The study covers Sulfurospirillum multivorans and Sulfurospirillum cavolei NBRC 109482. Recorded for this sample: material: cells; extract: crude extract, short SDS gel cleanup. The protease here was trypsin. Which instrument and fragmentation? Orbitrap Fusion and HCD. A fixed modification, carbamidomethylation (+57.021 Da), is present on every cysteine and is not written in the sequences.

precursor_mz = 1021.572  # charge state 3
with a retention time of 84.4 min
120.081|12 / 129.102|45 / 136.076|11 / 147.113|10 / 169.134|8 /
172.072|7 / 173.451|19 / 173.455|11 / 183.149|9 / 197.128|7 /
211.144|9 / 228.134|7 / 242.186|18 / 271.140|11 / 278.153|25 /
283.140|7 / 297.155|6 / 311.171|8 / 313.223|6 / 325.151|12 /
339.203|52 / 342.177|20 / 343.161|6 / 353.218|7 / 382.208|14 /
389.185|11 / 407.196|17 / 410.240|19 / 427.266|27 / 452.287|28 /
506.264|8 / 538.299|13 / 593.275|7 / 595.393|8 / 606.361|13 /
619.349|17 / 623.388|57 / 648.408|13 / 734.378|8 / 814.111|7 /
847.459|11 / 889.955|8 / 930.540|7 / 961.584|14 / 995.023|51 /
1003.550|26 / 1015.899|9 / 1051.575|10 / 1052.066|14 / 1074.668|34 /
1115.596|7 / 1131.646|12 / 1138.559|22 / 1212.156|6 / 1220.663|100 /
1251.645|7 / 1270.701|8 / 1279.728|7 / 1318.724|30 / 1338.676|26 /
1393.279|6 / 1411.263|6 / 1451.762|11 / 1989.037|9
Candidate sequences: {"LKANPVPIQIPIGAEENFKGVIDLVEMK": "99%"}
Monoisotopic mass: 3061.6886 Da
Share of listed intensity explained: 76%
Backbone bonds with an ion: 17 of 27
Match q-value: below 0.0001
Observed mass: 3061.694 Da
Residues the ladder does not order: L1-K2, P5-V6, P7-I8, P11-I12, G13-F18, G20-V21
Assignments: 147.113: y1 | 278.153: y2 | 407.196: y3 | 506.264: y4 | 619.349: y5 | 734.378: y6 | 847.459: y7 | 1003.550: y9 | 1131.646: y10 | 889.955: y16^2+ | 1989.037: y18 | 995.023: y18^2+ | 1115.596: y20^2+ | 1220.663: y22^2+ | 1318.724: y24^2+ | 1411.263: y26^2+ | 242.186: b2 | 313.223: b3 | 427.266: b4 | 623.388: b6 | 961.584: b9 | 1074.668: b10 | 1393.279: b26^2+ | 129.102: y1-H2O | 389.185: y3-H2O | 1212.156: y22-NH3^2+ | 410.240: b4-NH3 | 606.361: b6-NH3 | 1270.701: b24-NH3^2+ | 595.393: a6 | 1015.899: parent-NH3^3+ | 169.134: int(PV-CO) | 183.149: int(PI-CO) | 197.128: int(PV) | 211.144: int(PI) | 283.140: int(ANP) | 311.171: int(NPV) | 339.203: int(PIQ) | 382.208: int(ANPV) | 452.287: int(PIQI) | 648.408: int(PVPIQI) | 120.081: immonium F